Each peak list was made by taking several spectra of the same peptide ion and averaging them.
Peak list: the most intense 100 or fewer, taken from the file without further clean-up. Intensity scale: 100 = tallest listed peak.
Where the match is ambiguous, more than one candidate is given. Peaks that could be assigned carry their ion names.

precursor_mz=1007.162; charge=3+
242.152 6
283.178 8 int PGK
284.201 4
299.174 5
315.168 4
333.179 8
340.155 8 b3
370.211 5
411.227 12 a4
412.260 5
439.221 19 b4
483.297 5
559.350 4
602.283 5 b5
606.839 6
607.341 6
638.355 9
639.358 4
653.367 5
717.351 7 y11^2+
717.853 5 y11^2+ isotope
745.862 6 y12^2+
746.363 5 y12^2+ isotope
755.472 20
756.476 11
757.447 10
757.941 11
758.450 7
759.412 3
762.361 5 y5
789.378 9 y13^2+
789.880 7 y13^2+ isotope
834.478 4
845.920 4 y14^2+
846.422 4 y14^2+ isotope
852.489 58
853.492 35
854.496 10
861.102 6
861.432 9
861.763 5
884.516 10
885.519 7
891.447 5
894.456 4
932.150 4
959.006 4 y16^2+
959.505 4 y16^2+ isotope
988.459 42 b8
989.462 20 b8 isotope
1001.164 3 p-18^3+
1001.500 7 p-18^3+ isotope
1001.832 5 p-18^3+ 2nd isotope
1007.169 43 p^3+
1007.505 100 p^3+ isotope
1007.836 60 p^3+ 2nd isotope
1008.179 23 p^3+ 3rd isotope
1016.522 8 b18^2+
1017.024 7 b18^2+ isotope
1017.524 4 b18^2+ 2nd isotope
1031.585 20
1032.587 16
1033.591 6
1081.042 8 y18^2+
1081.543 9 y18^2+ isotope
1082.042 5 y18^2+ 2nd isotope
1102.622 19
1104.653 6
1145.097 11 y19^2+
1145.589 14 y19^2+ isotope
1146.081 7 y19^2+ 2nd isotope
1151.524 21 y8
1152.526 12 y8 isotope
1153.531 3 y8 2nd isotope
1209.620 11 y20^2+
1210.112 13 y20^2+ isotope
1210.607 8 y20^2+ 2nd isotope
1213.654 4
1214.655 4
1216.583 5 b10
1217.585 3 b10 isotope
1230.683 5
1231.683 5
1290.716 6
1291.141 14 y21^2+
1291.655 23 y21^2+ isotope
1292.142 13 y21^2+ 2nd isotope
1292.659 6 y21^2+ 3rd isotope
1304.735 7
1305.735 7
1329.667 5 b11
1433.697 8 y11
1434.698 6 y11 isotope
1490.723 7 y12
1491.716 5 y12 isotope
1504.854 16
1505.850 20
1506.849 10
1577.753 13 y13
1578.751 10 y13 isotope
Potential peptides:
- Q[Gln->pyro-Glu]DLVYEKEDLLISGPGKYPEYNFYR 0.99
Calculated mass: 3018.4651 Da
Bond coverage: 15 of 24

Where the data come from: Sample from Escherichia coli. Fragmentation technique: HCD.